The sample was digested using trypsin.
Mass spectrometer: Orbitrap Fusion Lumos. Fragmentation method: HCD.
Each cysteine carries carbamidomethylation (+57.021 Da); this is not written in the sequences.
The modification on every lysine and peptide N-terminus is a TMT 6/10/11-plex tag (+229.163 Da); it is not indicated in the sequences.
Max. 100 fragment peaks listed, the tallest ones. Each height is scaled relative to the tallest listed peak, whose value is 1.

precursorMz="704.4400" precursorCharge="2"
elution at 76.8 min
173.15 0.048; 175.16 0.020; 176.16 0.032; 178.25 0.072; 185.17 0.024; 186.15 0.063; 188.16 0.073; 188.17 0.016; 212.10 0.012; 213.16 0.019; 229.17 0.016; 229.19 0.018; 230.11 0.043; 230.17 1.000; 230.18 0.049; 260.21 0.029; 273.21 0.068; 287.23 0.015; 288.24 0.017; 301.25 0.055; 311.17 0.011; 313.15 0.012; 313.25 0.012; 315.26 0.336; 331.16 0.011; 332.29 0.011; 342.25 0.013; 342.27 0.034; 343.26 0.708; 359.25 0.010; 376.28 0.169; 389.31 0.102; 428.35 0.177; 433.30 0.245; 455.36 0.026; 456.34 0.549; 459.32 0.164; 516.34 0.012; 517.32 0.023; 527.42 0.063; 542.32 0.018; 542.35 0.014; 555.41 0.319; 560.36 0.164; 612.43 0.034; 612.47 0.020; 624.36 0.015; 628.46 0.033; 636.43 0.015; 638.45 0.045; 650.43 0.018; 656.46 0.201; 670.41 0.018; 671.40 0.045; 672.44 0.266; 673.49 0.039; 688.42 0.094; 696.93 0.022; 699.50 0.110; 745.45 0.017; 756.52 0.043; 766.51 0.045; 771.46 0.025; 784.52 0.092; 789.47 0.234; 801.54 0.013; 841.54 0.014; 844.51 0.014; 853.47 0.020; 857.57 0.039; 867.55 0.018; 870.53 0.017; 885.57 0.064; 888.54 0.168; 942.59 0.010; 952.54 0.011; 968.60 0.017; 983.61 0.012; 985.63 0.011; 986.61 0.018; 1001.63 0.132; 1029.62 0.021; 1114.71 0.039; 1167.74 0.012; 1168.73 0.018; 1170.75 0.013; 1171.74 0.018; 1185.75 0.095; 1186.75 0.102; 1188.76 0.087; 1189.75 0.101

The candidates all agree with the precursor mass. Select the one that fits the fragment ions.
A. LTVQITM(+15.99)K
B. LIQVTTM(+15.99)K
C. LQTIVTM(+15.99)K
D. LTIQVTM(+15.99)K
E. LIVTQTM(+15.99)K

LIVTQTM(+15.99)K, listed as E.

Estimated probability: 99%
Interpreted peaks:
230.17: cleaved tag
313.15: int(TQT-H2O)
315.26: a1
331.16: int(TQT)
343.26: b1
359.25: y1-NH3
376.28: y1
428.35: a2
456.34: b2
459.32: y2-CH4SO
527.42: a3
555.41: b3
560.36: y3-CH4SO
624.36: y3
628.46: a4
638.45: b4-H2O
656.46: b4
672.44: parent-CH4SO++
688.42: y4-CH4SO
756.52: a5
766.51: b5-H2O
784.52: b5
789.47: y5-CH4SO
853.47: y5
857.57: a6
867.55: b6-H2O
885.57: b6
888.54: y6-CH4SO
952.54: y6
968.60: b7-CH4SO
1001.63: y7-CH4SO